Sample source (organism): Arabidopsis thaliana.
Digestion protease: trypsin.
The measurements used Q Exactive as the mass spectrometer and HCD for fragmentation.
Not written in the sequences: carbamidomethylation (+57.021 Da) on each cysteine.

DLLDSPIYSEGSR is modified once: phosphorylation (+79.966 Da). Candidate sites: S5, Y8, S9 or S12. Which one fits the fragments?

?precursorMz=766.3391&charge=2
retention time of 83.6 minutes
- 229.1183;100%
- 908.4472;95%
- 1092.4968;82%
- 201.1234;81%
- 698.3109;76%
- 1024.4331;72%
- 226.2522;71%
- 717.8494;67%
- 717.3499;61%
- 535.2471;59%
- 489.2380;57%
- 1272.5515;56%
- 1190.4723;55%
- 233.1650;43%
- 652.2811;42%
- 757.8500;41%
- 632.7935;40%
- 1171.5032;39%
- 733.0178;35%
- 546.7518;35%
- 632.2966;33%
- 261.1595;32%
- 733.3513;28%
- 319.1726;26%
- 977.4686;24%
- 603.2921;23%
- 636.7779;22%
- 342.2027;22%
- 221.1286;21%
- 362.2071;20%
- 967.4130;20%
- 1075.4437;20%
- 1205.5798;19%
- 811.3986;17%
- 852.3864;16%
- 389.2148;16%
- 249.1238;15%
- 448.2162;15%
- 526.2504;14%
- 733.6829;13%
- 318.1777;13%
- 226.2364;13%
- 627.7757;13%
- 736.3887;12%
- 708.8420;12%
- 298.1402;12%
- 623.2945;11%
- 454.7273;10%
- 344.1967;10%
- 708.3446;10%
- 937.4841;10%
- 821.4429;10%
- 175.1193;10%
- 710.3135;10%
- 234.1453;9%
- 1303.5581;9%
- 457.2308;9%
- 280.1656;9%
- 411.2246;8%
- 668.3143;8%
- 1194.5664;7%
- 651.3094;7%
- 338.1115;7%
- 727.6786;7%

Site: S5. Peptide: DLLDS[+79.9663]PIYSEGSR. y6 at 698.3109, y7 at 811.3986 and y8 at 908.4472 can be matched with the modification on S5, but not with it on Y8. A modification at S5 accounts for y5 at 535.2471, y6 at 698.3109 and y8 at 908.4472, whereas one at S9 does not. When tested against y5 at 535.2471, y6 at 698.3109 and y8 at 908.4472, the placement at S5 holds and the placement at S12 does not.

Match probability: 0.99
Explained peaks:
b2	229.1183
y8	908.4472
y10-H3PO4	1092.4968
a2	201.1234
y6	698.3109
parent-H3PO4(2+) iso1	717.8494
parent-H3PO4(2+)	717.3499
y5	535.2471
y9-H3PO4(2+)	489.2380
y10	1190.4723
y11(2+)	652.2811
y10-H3PO4(2+)	546.7518
y3	319.1726
y9-H3PO4	977.4686
y11-H3PO4(2+)	603.2921
b3	342.2027
y9	1075.4437
y11-H3PO4	1205.5798
y7	811.3986
y4	448.2162
b5-H3PO4	526.2504
b7-H3PO4	736.3887
y8(2+)	454.7273
y1	175.1193
y11	1303.5581
b4	457.2308